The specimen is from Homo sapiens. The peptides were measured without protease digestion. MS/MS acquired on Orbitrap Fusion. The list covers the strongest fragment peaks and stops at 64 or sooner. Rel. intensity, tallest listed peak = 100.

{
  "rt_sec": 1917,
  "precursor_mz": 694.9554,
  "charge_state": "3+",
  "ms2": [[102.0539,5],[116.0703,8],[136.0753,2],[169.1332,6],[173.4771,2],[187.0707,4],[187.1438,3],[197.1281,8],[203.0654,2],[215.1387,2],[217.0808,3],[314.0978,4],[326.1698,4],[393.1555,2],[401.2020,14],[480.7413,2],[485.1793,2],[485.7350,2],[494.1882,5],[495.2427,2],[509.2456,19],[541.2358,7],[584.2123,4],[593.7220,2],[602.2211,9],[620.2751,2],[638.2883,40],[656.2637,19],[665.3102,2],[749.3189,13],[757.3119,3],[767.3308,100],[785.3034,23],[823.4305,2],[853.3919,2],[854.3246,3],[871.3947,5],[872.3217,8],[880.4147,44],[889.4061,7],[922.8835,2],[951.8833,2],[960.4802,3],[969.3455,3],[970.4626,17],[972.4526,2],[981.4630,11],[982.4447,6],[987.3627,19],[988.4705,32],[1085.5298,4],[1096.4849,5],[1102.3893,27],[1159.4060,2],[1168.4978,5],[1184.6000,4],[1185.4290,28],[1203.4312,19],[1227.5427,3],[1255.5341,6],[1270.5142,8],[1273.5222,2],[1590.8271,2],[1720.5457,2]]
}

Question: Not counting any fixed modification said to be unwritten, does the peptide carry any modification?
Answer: No, nothing to report.

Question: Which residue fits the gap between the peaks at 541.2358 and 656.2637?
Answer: The residue mass of aspartate (D) is 115.0269, which matches the gap of 115.0279.

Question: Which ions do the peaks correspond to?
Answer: 509.2456 = y4, 638.2883 = y5 +E, 767.3308 = y6 +E, 880.4147 = y7 +L, 981.4630 = y8 +T, 1096.4849 = y9 +D, 541.2358 = b5, 656.2637 = b6 +D, 785.3034 = b7 +E, 393.1555 = b7^2, 987.3627 = b9 +SD, 494.1882 = b9^2, 1102.3893 = b10 +D, 1203.4312 = b11 +T, 602.2211 = b11^2, 922.8835 = b16^2, 620.2751 = y5-H2O, 749.3189 = y6-H2O, 854.3246 = b8-H2O, 969.3455 = b9-H2O, 485.1793 = b9-H2O^2, 1185.4290 = b11-H2O, 757.3119 = a7, 187.1438 = internal TL-CO, 197.1281 = internal TL-H2O, 203.0654 = internal SD, 215.1387 = internal TL, 217.0808 = internal ES, 102.0539 = imm E, 136.0753 = imm Y

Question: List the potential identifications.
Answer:
#1 GPRDDDESDDTLEENRGY [confident, 99%]

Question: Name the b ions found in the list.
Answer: b5, b6, b7, b9, b10, b11 and b16.

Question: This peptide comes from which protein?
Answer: Keratinocyte-associated transmembrane protein 2 (KCT2, Q8NC54), residues 158 to 175.

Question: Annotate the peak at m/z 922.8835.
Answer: Peak m/z 922.8835 -> b16^2: the first 16 residues (GPRDDDESDDTLEENR), charge 2+.

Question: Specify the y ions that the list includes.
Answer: y4, y5, y6, y7, y8 and y9.